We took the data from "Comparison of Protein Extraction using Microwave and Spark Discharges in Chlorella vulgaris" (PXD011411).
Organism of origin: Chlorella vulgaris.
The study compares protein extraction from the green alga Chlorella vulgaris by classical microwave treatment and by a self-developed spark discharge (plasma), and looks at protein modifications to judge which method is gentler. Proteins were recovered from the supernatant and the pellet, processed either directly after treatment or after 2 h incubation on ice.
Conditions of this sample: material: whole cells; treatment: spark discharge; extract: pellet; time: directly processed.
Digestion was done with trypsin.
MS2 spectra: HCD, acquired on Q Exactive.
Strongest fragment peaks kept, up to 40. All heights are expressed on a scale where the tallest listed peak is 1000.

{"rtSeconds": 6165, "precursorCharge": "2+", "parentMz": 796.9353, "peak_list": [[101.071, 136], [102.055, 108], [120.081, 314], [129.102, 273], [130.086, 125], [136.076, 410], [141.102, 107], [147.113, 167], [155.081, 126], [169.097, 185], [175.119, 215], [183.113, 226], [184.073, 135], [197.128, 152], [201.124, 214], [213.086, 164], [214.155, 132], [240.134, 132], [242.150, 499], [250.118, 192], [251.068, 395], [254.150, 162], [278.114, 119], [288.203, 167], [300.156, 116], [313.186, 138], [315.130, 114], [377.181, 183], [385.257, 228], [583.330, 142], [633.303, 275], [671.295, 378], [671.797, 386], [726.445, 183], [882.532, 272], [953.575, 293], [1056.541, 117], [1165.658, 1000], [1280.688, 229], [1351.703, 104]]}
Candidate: GAIADPDAGVEVLPLR
Posterior probability: 0.99
Runners-up: none found
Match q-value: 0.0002; From protein: Uncharacterized protein (D9Q98_008793, A0A9D4TIS4); Taxon: Chlorella vulgaris
Peaks accounted for:
y1: 175.119
y2: 288.203
y3: 385.257
y6: 726.445
y8: 882.532
y9: 953.575
y11: 1165.658
y11(2+): 583.330
y12: 1280.688
y13: 1351.703
b3: 242.150
b4: 313.186
a2: 101.071
a3: 214.155
internal-DP: 213.086
internal-IAD: 300.156
imm(E): 102.055